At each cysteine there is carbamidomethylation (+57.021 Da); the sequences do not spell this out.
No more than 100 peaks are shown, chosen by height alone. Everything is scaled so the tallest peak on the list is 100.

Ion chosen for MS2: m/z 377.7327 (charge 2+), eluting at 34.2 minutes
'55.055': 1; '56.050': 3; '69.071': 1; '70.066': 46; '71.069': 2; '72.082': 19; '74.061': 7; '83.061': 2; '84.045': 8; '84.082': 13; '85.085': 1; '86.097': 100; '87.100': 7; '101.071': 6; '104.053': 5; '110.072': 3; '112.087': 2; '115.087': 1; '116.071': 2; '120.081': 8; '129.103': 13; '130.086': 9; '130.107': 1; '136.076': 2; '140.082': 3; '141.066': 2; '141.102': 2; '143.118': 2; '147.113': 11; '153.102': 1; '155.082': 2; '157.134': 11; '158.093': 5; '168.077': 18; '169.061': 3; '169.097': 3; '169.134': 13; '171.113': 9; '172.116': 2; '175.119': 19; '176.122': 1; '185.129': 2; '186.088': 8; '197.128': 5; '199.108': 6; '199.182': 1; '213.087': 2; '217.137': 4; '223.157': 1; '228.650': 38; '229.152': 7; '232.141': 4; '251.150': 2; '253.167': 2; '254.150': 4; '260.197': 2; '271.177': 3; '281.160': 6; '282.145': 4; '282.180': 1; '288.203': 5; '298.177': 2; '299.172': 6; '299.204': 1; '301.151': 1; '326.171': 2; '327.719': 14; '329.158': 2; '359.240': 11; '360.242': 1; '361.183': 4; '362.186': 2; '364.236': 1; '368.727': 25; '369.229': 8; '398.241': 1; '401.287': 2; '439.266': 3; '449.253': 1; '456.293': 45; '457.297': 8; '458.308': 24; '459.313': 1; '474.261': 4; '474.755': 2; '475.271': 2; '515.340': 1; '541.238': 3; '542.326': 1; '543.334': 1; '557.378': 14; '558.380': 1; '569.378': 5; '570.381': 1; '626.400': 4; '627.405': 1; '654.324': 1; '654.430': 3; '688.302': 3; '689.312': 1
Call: QGLPALR - firm, 99%
Modified residues: none
Chemical formula: C33H59N11O9
Error: +1.5 ppm
Matched intensity: 64%
Bond coverage: 6 of 6
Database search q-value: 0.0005
From protein: Phosphomethylpyrimidine synthase (thiC, Q1D4L3)
Residues: 87-93
Precursor neutral mass: 753.451 Da
Peak identities:
y1 +R	175.119
y2 +L	288.203
y3 +A	359.240
y4 +P	456.293
y4++	228.650
y5 +L	569.378
y6 +G	626.400
b2 +QG	186.088
b3 +L	299.172
y4-NH3	439.266
b2-H2O	168.077
b2-NH3	169.061
b3-H2O	281.160
b3-NH3	282.145
b5-H2O	449.253
a1	101.071
a2	158.093
a3	271.177
precursor-H2O++	368.727
internal PA-CO	141.102
internal GL-CO	143.118
internal AL-CO	157.134
internal PA	169.097
internal GL	171.113
internal AL	185.129
internal LPA	282.180
imm. P	70.066
imm. Q-NH3	84.045
imm. L/I	86.097
imm. R-NH3	112.087
imm. P 13C	71.069
imm. L/I 13C	87.100
internal GL 13C	172.116
y1 13C	176.122
y4++ 13C	229.152
y3 13C	360.242
precursor-H2O++ 13C	369.229
y4 13C	457.297
y5 13C	570.381
y6 13C	627.405
Likely also present: TPVGILR, charge 2, m/z 378.24; its peaks: b2 199.108, b3 298.177, y3 401.287, y4 458.308, y5 557.378, y6 654.430

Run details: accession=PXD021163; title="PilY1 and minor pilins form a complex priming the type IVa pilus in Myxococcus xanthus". Origin (species): Myxococcus xanthus DK 1622. Experimental condition: strain: DK1622 derivative. The digestion used trypsin. Acquisition instrument: Q Exactive.